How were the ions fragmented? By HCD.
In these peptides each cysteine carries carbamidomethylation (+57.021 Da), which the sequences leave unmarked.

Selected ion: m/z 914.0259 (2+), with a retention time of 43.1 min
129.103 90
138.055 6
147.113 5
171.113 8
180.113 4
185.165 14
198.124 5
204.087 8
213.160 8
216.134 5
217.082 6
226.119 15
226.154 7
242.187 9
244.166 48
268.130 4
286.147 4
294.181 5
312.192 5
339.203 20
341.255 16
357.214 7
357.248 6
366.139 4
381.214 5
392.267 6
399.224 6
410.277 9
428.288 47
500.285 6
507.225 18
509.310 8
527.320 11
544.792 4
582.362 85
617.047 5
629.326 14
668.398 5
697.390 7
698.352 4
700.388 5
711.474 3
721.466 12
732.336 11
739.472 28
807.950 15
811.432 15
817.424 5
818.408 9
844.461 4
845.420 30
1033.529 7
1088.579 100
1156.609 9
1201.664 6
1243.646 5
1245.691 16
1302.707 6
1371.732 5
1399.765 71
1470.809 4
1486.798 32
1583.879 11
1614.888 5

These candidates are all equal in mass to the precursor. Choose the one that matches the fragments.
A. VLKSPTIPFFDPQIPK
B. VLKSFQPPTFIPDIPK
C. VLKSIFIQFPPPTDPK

Selected: A, VLKSPTIPFFDPQIPK.

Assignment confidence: 0.99
Labelled peaks:
y_1-H2O 129.10
y_1 147.11
a_2 185.17
int(PQ-CO) 198.12
b_2 213.16
int(KS) 216.13
int(PQ) 226.12
y_2-H2O 226.15
int(LK) 242.19
y_2 244.17
int(PTI-H2O) 294.18
int(PTI) 312.19
int(PQI) 339.20
b_3 341.26
y_3 357.25
int(SPTI) 399.22
b_4-H2O 410.28
b_4 428.29
int(PFFD) 507.23
y_9²⁺ 544.79
y_5 582.36
y_6 697.39
y_12²⁺ 700.39
a_7 711.47
b_7-H2O 721.47
int(PFFDPQ) 732.34
b_7 739.47
y_14²⁺ 807.95
y_7 844.46
y_9 1088.58
y_10 1201.66
b_11 1245.69
y_11 1302.71
y_12 1399.77
b_13 1470.81
y_13 1486.80
b_14 1583.88
y_14 1614.89